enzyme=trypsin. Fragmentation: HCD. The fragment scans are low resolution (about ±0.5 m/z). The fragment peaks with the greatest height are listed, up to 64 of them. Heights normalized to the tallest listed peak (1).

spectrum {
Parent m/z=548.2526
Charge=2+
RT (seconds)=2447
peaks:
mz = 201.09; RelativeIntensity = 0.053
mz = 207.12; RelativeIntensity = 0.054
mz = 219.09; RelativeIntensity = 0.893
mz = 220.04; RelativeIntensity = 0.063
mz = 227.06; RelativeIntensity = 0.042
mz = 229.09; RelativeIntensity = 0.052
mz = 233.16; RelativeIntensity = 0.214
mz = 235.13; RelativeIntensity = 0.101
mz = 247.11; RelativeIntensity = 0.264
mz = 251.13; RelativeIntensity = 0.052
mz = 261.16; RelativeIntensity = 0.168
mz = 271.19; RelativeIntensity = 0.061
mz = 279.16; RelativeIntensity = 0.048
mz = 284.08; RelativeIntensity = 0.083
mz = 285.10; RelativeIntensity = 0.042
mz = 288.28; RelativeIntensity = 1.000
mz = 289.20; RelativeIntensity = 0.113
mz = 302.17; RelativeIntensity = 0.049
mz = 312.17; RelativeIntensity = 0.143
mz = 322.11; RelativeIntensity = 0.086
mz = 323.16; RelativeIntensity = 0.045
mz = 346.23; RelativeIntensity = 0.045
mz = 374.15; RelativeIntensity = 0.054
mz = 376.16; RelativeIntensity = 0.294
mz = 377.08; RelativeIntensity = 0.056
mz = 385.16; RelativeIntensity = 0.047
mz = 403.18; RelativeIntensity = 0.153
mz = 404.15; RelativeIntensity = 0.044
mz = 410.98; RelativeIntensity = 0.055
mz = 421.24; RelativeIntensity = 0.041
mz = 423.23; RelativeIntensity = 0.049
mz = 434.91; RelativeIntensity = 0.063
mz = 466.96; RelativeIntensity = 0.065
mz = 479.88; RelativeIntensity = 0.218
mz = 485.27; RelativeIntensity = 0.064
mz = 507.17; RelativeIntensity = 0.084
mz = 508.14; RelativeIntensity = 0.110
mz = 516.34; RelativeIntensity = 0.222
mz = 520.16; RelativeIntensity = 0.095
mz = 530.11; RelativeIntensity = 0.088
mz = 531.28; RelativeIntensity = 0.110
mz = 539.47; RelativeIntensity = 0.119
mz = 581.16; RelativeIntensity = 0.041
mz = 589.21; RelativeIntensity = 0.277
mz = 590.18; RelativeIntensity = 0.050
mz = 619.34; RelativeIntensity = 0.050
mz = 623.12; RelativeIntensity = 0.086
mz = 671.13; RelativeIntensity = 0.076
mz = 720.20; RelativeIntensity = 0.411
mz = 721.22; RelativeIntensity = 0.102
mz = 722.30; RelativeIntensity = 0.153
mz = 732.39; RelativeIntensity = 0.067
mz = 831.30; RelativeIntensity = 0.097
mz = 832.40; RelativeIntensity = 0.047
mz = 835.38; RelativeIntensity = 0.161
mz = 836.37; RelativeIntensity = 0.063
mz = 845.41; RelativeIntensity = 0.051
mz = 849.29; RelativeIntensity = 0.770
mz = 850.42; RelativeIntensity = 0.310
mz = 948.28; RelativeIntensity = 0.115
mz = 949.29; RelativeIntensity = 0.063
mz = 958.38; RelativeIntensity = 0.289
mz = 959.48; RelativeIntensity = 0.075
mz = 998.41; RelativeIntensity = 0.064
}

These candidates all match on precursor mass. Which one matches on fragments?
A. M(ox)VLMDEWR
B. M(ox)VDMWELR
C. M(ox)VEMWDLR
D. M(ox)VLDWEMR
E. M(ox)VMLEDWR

C. b and y ions matched in the spectrum: 3 for A, 5 for B, 9 for C, 4 for D and 3 for E.

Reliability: very high
Identified fragments:
- a2, 219.09
- b2-H2O, 229.09
- b2, 247.11
- y2-NH3, 271.19
- y2, 288.28
- b3, 376.16
- b3 iso1, 377.08
- y3-H2O, 385.16
- y3, 403.18
- y3 iso1, 404.15
- b4, 507.17
- parent-H2O++, 539.47
- y4, 589.21
- y4 iso1, 590.18
- y5, 720.20
- y5 iso1, 721.22
- y6-H2O, 831.30
- y6, 849.29
- y6 iso1, 850.42
- y7, 948.28
- y7 iso1, 949.29